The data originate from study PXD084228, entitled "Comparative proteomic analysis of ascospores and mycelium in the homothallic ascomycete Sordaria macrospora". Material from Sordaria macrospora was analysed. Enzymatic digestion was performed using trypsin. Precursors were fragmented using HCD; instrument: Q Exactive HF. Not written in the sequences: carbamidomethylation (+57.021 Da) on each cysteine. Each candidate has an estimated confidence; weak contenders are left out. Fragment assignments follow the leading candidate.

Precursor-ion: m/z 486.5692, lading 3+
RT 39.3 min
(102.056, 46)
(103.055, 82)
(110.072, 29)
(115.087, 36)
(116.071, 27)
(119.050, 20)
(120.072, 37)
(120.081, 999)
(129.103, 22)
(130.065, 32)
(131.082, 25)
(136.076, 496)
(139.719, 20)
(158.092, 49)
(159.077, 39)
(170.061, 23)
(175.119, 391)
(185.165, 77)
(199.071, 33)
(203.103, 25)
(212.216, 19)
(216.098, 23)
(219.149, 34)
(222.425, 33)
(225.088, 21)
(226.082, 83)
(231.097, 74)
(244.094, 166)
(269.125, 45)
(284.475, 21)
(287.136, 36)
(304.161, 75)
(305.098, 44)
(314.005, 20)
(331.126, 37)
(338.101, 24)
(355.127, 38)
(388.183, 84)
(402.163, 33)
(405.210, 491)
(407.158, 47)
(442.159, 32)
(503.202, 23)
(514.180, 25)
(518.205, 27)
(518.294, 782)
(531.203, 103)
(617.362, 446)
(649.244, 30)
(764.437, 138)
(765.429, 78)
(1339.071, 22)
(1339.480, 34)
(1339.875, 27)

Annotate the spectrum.
175.119: y1 +R, 304.161: y2 +E, 405.210: y3 +T, 518.294: y4 +I, 617.362: y5 +V, 764.437: y6 +F, 159.077: b2 +AS, 402.163: b4 +EN, 531.203: b5 +E, 158.092: y1-NH3, 287.136: y2-NH3, 388.183: y3-NH3, 514.180: b5-NH3, 131.082: a2, 203.103: int TE-CO, 216.098: int EN-CO, 226.082: int EN-H2O, 231.097: int TE, 244.094: int EN, 331.126: int SEN, 407.158: int NEY, 102.056: imm E, 120.081: imm F, 136.076: imm Y

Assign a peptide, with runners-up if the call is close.
ASENEYFVITER (confidence 99%)

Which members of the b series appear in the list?
b2, b4 and b5.

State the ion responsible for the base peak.
m/z 120.081, ion imm F, the immonium ion of phenylalanine.

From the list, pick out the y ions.
y1, y2, y3, y4, y5 and y6.

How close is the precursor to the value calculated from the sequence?
Since the calculated m/z is 486.5684, the error works out to +1.6 ppm.